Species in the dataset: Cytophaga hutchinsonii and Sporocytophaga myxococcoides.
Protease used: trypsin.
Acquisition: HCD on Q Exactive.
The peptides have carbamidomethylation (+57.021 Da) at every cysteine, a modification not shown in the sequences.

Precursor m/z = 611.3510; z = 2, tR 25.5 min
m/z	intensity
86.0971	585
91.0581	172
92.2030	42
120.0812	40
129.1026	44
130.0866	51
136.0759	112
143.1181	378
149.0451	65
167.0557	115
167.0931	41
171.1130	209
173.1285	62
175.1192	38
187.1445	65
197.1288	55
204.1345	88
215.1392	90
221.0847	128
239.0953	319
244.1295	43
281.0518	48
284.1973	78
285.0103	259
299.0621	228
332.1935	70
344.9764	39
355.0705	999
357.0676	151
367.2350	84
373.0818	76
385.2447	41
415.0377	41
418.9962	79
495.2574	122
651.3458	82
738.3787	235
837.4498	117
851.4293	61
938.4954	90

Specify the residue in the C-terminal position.
Lysine, K.

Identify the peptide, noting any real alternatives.
GILTVSGVYQGK - near certain, 99%

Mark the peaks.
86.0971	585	L/I immonium
91.0581	172	?
92.2030	42	?
120.0812	40	?
129.1026	44	y1-H2O+
130.0866	51	y1-NH3+
136.0759	112	Y immonium
143.1181	378	a2+
149.0451	65	?
167.0557	115	?
167.0931	41	?
171.1130	209	b2+
173.1285	62	?
175.1192	38	?
187.1445	65	int LT-CO
197.1288	55	int LT-H2O
204.1345	88	y2+
215.1392	90	int LT
221.0847	128	?
239.0953	319	?
244.1295	43	int VSG
281.0518	48	?
284.1973	78	b3+
285.0103	259	?
299.0621	228	?
332.1935	70	y3+
344.9764	39	?
355.0705	999	?
357.0676	151	?
367.2350	84	b4-H2O+
373.0818	76	?
385.2447	41	b4+
415.0377	41	?
418.9962	79	?
495.2574	122	y4+
651.3458	82	y6+
738.3787	235	y7+
837.4498	117	y8+
851.4293	61	?
938.4954	90	y9+

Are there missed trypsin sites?
Missed sites: 0.

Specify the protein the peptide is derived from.
Secretion system C-terminal sorting domain-containing protein (MYP_538, A0A098LA75, Sporocytophaga myxococcoides), residues 23 to 34.

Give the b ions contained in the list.
b2, b3 and b4.